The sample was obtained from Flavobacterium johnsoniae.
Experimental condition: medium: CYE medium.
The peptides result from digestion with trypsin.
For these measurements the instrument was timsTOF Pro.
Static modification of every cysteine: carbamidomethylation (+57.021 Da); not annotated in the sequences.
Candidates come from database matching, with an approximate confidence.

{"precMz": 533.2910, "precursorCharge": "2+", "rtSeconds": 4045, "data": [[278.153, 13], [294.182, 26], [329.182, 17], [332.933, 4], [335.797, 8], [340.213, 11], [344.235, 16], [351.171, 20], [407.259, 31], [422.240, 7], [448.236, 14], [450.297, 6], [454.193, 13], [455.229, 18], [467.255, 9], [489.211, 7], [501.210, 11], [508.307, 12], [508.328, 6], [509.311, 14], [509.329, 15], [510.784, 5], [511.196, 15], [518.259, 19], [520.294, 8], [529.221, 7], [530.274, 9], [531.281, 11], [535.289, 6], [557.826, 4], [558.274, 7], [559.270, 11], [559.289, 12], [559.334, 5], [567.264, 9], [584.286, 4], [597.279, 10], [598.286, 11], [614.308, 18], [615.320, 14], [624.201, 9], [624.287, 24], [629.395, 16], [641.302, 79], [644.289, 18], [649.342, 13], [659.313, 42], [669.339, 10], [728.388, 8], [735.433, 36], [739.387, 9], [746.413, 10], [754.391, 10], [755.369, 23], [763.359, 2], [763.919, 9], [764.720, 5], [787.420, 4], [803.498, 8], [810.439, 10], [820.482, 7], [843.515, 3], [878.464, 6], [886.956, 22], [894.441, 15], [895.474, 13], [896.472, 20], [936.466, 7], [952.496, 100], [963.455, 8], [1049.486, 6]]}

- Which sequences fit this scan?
  IGCNLTIKF
Probability: 98%

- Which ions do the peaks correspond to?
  {"952.496": "y8", "641.302": "b6-H2O", "659.313": "b6", "735.433": "y6", "407.259": "y3", "294.182": "y2", "755.369": "b7-NH3", "329.182": "internal-NLT", "448.236": "y7^2", "895.474": "y7", "508.307": "y4", "754.391": "b7-H2O", "530.274": "a5", "489.211": "internal-CNLT", "558.274": "b5"}

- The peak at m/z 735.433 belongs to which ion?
  m/z 735.433 is due to y6, that is, the last 6 residues (NLTIKF), charge 1+.

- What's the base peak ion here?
  The signal at m/z 952.496 is annotated y8: the last 8 residues (GCNLTIKF), charge 1+.

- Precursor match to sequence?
  The error is -1.3 ppm, given a calculated m/z of 533.2917.